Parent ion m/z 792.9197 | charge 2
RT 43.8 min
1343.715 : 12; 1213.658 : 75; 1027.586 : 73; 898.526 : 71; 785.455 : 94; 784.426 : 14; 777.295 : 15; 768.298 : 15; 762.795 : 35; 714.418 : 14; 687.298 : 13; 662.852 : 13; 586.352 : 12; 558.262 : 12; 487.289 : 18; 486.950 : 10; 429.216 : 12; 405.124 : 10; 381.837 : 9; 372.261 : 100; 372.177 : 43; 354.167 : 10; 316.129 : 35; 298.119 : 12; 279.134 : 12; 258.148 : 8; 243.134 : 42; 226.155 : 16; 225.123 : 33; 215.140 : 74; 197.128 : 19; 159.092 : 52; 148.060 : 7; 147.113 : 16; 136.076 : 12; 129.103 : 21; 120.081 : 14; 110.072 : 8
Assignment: ELEWEIAQVDPKK
Confidence: secure
PTMs: none | Calculated mass: 1583.8195 Da | Bond coverage: 10 of 12 | Source protein: Protein canopy homolog 2 (CNPY2, Q9Y2B0) | Location: 37-49 | Taxon: Homo sapiens | Precursor neutral mass: 1583.825 Da
Fragment matches: 129.103 (y1-H2O), 147.113 (y1), 159.092 (immonium W), 215.140 (a2), 225.123 (b2-H2O), 226.155 (int PK), 243.134 (b2), 298.119 (int EW-H2O), 316.129 (int EW), 354.167 (b3-H2O), 372.177 (b3), 372.261 (y3), 429.216 (int LEW), 487.289 (y4), 558.262 (b4), 586.352 (y5), 662.852 (y11-H2O^2), 687.298 (b5), 714.418 (y6), 785.455 (y7), 898.526 (y8), 1027.586 (y9), 1213.658 (y10)

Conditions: The analysed material came from Homo sapiens. Fragmentation used: HCD.